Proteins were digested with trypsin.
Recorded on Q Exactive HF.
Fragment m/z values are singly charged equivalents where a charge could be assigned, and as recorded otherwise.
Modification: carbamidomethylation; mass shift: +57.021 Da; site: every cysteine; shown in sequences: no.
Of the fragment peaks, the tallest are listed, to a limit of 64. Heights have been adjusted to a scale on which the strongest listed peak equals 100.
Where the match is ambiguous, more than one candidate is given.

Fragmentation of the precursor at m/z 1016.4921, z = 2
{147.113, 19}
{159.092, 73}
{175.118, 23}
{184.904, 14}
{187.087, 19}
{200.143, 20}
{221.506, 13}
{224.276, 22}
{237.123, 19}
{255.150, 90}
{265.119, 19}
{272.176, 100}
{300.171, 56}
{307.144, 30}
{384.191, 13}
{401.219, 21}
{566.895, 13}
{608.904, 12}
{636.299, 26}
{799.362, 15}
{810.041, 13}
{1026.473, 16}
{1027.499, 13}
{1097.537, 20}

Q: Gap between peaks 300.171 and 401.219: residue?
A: A gap of 101.048 fits threonine (T), residue mass 101.048.

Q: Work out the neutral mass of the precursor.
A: The m/z less the proton mass (1.00728), all multiplied by 2, is 2030.970 Da.

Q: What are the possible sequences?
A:
1) WLTYEELANLYSELCK	99%

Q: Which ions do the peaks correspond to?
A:
272.176	a2
159.092	imm W
300.171	b2
307.144	y2
636.299	y5
401.219	b3
1097.537	y9
265.119	TY internal
147.113	y1
237.123	TY-CO internal
1026.473	y8
799.362	y6